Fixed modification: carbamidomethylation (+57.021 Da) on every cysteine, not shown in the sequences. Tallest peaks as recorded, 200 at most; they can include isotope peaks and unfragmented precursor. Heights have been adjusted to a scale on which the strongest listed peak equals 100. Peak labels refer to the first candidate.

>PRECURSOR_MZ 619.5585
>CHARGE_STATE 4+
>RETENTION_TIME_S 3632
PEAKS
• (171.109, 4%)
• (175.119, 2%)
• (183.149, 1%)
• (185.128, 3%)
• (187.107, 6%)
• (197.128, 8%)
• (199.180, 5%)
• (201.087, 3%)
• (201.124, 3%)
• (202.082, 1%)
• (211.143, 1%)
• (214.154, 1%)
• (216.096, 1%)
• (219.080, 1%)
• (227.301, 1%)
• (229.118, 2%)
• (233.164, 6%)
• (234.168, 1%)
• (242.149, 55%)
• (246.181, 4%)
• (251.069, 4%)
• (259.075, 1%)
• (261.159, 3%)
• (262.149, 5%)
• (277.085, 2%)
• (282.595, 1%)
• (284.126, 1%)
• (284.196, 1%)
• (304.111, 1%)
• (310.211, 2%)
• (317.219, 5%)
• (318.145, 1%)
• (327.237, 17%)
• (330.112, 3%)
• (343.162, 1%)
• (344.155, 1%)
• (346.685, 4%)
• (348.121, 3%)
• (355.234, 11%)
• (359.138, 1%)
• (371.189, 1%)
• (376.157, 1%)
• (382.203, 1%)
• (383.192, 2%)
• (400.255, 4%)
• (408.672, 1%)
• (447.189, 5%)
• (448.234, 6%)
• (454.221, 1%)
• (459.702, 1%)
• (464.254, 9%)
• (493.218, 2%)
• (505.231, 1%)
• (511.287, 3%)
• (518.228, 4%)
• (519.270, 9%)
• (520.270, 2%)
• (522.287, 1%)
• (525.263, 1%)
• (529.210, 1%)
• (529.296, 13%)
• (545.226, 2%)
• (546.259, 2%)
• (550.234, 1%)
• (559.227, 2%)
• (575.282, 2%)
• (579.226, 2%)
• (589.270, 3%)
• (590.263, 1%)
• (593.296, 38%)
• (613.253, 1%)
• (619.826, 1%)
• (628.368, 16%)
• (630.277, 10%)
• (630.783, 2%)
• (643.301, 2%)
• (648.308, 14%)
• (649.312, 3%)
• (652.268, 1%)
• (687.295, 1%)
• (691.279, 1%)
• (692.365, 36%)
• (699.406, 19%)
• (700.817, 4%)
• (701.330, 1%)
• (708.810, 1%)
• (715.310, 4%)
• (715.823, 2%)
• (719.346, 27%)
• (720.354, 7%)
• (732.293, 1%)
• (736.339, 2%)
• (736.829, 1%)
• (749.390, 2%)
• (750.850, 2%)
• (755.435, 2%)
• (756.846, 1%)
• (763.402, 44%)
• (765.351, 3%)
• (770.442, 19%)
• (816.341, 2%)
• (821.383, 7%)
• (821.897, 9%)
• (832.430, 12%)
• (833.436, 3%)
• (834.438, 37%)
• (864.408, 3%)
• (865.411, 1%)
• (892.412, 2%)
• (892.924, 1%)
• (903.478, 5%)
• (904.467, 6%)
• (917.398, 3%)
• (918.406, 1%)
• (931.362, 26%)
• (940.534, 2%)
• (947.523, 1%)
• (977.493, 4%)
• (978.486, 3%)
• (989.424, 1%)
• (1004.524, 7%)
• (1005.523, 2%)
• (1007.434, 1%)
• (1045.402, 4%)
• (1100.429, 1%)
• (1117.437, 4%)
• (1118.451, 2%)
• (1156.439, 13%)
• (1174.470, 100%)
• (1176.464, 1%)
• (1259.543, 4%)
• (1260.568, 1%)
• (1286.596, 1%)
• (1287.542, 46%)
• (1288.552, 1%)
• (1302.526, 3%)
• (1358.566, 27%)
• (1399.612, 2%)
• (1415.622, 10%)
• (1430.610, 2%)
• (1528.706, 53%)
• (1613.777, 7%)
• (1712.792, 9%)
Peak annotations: 246.181 (y2) | 317.219 (y3) | 464.254 (y4) | 593.296 (y5) | 692.365 (y6) | 346.685 (y6^2+) | 763.402 (y7) | 382.203 (y7^2+) | 834.438 (y8) | 947.523 (y9) | 242.149 (b3) | 355.234 (b4) | 643.301 (b13^2+) | 736.339 (b14^2+) | 1528.706 (b15) | 400.255 (y4-64) | 529.296 (y5-64) | 575.282 (y5-18) | 628.368 (y6-64) | 699.406 (y7-64) | 770.442 (y8-64) | 214.154 (a3) | 327.237 (a4) | 284.196 (int(GLI)) | 318.145 (int(M(ox)AV)) | 330.112 (int(EM(ox)A-18)) | 348.121 (int(EM(ox)A)) | 359.138 (int(DWG)) | 447.189 (int(AVEM(ox))) | 493.218 (int(PGSHN)) | 630.277 (int(PGSHNH))
Suggested sequence: AGLIPGSHNHGEDWGLAAVEM(ox)AVK
Reliability: 0.99
Chemical formula: C108H167N31O34S
Bond coverage: 12 of 23
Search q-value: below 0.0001
Protein match: 6,7-dimethyl-8-ribityllumazine synthase (SMACR_04237, A0A8S8ZM58)
Species: Sordaria macrospora
Observed mass: 2474.205 Da

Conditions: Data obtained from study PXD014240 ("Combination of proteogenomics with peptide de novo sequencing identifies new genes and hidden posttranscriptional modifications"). Sampled organism(s): Sordaria macrospora. Sample conditions: strain: R19027 (wild type); genotype: wild type; genome: PRJNA391581; material: mycelium; time: 7 days; medium: BMM liquid medium; method: trypsin digestion, pH 8. Proteolytic enzyme: trypsin.